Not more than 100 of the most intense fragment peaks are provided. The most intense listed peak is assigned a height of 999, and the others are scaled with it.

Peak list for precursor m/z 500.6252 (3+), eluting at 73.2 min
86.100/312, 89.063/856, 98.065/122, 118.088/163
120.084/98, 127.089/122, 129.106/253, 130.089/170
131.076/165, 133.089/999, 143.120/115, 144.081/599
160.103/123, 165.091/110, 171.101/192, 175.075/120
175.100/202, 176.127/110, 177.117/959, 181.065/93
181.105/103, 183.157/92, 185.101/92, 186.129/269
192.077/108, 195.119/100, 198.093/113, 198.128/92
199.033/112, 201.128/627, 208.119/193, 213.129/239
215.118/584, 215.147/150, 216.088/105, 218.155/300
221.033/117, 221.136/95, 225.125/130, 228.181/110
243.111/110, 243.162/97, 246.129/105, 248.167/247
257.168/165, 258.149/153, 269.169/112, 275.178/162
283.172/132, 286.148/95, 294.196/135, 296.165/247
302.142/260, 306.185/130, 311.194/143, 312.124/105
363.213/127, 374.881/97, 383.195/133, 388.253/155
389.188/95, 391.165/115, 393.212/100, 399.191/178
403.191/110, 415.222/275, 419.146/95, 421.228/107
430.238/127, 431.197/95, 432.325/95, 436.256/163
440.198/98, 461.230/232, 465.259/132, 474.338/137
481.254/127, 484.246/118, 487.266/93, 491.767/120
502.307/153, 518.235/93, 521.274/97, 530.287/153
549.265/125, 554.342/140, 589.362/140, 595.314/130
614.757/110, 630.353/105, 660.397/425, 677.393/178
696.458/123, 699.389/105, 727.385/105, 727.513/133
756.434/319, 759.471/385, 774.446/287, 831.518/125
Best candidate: LSVDLTPPTSTIQK
Match probability: 90%
Other possibilities: none close
Modifications: none; Calculated mass: 1498.8243 Da; Precursor error: +19.6 ppm; Backbone bonds with an ion: 7 of 13; Precursor neutral mass: 1498.854 Da; Residues the ladder does not order: L1-S2, V3-D4, L5-T6, T9-T11, Q13-K14
Fragment annotation:
mz,ion
86.100,imm(L/I)
129.106,y1-H2O
130.089,y1-NH3
201.128,b2
257.168,y2-H2O
258.149,y2-NH3
275.178,y2
388.253,y3
415.222,b4
436.256,y8²⁺
677.393,y6
756.434,y7-H2O
774.446,y7

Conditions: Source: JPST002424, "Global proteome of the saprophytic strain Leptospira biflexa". Recorded for this sample: organism: Leptospira biflexa; strain: serovar Patoc strain Patoc 1 (Paris); fraction: gel section 9. Protease used: trypsin. The mass spectrometer used for acquisition was Q Exactive.